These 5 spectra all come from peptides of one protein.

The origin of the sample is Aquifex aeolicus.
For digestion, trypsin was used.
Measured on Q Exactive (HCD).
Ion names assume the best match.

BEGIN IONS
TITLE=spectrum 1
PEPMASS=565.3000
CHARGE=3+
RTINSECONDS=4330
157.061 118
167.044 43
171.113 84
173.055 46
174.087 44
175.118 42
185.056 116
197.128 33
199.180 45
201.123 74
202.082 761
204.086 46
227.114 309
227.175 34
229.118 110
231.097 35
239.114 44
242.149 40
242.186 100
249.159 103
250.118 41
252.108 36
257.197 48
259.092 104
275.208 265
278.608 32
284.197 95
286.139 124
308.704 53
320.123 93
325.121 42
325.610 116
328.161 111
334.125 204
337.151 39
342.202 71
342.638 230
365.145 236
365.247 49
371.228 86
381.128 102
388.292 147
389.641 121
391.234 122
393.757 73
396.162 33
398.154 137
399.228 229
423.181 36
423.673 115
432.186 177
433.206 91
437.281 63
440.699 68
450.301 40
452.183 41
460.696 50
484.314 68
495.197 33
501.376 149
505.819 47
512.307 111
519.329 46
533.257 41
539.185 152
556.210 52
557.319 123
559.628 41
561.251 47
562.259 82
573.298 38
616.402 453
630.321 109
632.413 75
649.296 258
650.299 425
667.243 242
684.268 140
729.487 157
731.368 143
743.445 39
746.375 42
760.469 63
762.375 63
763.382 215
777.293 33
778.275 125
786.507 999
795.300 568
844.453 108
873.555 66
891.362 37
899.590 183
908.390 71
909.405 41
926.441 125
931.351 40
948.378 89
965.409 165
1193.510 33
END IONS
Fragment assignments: y7 = 786.507; b7 = 795.300; y5 = 616.402; y2 = 275.208; b6 = 667.243; b6++ = 334.125; y8 = 899.590; b9 = 965.409; y6 = 729.487; b5 = 539.185; y4 = 501.376; y3 = 388.292; b7++ = 398.154; b7-NH3 = 778.275; int(GID) = 286.139; b7-NH3++ = 389.641; b6-NH3++ = 325.610; int(ID) = 229.118; int(IK) = 242.186; int(LGI) = 284.197; b9-NH3 = 948.378; int(LG) = 171.113; int(ID-CO) = 201.123; y7++ = 393.757; b8 = 908.390; int(IDI) = 342.202; y5++ = 308.704; y6++ = 365.247; y2-H2O = 257.197; y9-NH3++ = 505.819; b2 = 173.055; int(II-CO) = 199.180; b6-H2O++ = 325.121; precursor-NH3+++ = 559.628; y8++ = 450.301; int(QL) = 242.149; b8-NH3 = 891.362; int(NH) = 252.108; int(II) = 227.175; int(NHDQ) = 495.197; b11 = 1193.510; b7-H2O = 777.293
Potential peptides:
1. GDNHDQQLGIDIIKK (very strong)

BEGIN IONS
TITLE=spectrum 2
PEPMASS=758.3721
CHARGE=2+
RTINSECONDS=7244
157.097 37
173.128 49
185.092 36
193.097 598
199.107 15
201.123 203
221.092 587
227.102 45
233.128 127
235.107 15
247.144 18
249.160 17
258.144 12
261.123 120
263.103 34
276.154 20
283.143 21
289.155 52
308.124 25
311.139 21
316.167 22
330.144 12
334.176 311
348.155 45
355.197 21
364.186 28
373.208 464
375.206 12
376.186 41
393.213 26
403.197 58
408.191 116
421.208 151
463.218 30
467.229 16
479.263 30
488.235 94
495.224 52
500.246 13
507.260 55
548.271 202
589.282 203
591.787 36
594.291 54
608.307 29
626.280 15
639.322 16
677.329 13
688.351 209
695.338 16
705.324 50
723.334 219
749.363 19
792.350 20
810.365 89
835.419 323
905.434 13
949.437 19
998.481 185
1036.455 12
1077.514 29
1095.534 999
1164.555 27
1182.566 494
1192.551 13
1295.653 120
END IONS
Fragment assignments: y9 = 1095.534; a2 = 193.097; b2 = 221.092; y10 = 1182.566; y3 = 373.208; y7 = 835.419; b3 = 334.176; int(PYFVTD) = 723.334; y6 = 688.351; y5 = 589.282; int(LS) = 201.123; y9++ = 548.271; y8 = 998.481; b4 = 421.208; int(PY-CO) = 233.128; int(PY) = 261.123; y11 = 1295.653; int(PYF) = 408.191; y4 = 488.235; b4-H2O = 403.197; int(PYFV) = 507.260; int(SPYF) = 495.224; int(LS-CO) = 173.128; int(PE) = 227.102; int(SPY) = 348.155; int(SP-CO) = 157.097; y10++ = 591.787; int(SP) = 185.092; int(FVTD) = 463.218; int(PYFVT) = 608.307; y9-H2O = 1077.514; int(YLS) = 364.186; y10-H2O = 1164.555; a4 = 393.213; b3-H2O = 316.167; y3-H2O = 355.197; int(YF-CO) = 283.143; int(YF) = 311.139; y2 = 276.154; precursor-H2O++ = 749.363; int(FV) = 247.144; y11-H2O++ = 639.322; int(PE-CO) = 199.107; b5-H2O = 500.246; y2-H2O = 258.144; int(SPY-H2O) = 330.144
Potential peptides:
1. GYLSPYFVTDPEK (very strong)

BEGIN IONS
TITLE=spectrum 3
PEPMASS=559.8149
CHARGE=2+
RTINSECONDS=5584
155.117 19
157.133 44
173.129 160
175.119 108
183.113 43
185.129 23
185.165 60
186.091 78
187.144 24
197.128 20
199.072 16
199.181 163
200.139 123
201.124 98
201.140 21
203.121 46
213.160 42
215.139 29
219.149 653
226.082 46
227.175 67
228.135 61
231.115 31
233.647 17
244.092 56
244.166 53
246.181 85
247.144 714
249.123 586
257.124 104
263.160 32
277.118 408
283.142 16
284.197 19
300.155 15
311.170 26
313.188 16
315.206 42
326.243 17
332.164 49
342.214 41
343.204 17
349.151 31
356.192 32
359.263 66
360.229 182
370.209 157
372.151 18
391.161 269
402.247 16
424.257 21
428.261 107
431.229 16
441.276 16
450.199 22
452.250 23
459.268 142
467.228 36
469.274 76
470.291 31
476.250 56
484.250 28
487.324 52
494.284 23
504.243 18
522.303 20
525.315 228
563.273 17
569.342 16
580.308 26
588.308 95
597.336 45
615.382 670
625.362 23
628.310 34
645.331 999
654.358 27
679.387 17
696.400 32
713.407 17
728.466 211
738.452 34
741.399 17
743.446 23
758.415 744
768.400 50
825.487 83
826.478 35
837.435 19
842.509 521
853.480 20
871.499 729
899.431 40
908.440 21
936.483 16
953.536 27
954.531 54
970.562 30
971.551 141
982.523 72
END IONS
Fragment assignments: y6 = 615.382; a2 = 249.123; y8 = 842.509; b2 = 277.118; b3 = 391.161; y7 = 728.466; int(IGAQ) = 370.209; y9 = 971.551; int(GAQ) = 257.124; y2 = 246.181; y8-NH3 = 825.487; y3 = 359.263; a4 = 476.250; y9-NH3 = 954.531; y4 = 487.324; int(NIGA) = 356.192; y9-H2O = 953.536; b4 = 504.243; int(AQL) = 313.188
Potential peptides:
1. FENIGAQLVK (very strong)
Another precursor seems to contribute: FVILGEGQVR [z=2] - y1 = 175.119; b2 = 247.144; b3 = 360.229; y3 = 402.247; y4 = 459.268; y5 = 588.308; y6 = 645.331; y7 = 758.415; y8 = 871.499; y9 = 970.562

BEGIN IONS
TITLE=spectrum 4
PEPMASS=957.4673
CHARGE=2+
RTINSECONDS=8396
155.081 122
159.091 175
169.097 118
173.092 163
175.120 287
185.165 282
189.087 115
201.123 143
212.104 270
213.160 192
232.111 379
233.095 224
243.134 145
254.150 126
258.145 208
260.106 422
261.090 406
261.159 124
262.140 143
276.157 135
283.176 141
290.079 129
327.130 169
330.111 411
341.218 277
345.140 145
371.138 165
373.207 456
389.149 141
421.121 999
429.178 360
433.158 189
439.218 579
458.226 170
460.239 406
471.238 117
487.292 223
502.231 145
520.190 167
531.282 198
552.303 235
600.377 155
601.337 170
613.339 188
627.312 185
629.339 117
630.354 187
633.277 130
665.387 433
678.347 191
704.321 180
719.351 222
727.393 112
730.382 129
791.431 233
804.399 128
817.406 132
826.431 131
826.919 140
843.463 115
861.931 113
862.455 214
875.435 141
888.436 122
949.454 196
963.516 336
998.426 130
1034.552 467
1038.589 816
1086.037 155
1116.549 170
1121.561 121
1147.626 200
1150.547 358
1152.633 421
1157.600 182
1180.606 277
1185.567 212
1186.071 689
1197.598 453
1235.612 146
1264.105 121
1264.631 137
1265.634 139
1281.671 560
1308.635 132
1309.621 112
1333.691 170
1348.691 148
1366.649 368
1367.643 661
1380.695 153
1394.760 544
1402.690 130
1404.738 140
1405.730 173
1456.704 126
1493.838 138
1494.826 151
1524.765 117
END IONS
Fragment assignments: b3 = 421.121; y8 = 1038.589; y3 = 439.218; y10 = 1281.671; y11 = 1394.760; y5 = 665.387; y9 = 1152.633; b2 = 261.090; y4 = 552.303; a2 = 233.095; int(PYIL) = 487.292; y2-H2O = 258.145; b4 = 520.190; int(EC(cam)V-H2O) = 371.138; int(PYILI) = 600.377; int(EC(cam)VL) = 502.231; int(EC(cam)V) = 389.149; y12 = 1493.838; y2 = 276.157; b5 = 633.277
Potential peptides:
1. MEC(cam)VLENPYILIYEK (strong)

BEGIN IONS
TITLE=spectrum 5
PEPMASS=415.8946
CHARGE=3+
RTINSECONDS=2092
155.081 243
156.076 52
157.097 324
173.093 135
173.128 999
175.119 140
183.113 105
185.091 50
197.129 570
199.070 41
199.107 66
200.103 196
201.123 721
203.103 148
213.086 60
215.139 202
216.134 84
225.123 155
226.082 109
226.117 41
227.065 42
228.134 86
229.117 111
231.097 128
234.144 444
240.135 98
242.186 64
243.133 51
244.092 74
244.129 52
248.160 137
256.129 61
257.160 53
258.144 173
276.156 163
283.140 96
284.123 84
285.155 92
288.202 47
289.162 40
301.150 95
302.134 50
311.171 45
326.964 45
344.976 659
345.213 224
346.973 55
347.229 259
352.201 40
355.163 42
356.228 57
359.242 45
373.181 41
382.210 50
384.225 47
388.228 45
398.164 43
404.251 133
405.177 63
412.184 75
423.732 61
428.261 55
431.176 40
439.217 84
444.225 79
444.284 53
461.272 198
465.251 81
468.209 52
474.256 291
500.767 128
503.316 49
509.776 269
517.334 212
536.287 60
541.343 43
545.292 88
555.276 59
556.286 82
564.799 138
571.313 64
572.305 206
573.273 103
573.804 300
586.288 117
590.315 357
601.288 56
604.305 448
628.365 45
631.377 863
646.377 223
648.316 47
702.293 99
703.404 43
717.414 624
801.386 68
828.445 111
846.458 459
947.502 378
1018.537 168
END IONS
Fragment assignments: y6 = 717.414; y7 = 846.458; y8 = 947.502; b2 = 157.097; y11++ = 573.804; y8++ = 474.256; y9++ = 509.776; y5 = 646.377; y4 = 517.334; int(GAA) = 200.103; y2-H2O = 258.144; y9 = 1018.537; y2 = 276.156; y11-H2O++ = 564.799; y3 = 404.251; y9-H2O++ = 500.767; y7-H2O = 828.445; int(GAAT) = 301.150; y10++ = 545.292; b3 = 228.134; int(ATE-H2O) = 284.123; y8-H2O++ = 465.251; y7++ = 423.732; y10-H2O++ = 536.287; int(AAT) = 244.129; int(ATE) = 302.134; b5-H2O = 382.210; y5-H2O = 628.365; int(AAT-H2O) = 226.117; int(TEAE) = 431.176
Potential peptides:
1. VGAATEAELKEK (very strong)

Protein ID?
Chaperonin GroEL (groEL, O67943).

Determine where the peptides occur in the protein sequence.
FENIGAQLVK (66-75), GYLSPYFVTDPEK (198-210), MECVLENPYILIYEK (211-225), VGAATEAELKEK (381-392), GDNHDQQLGIDIIKK (431-445).

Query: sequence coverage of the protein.
65 of 545 residues covered (12%).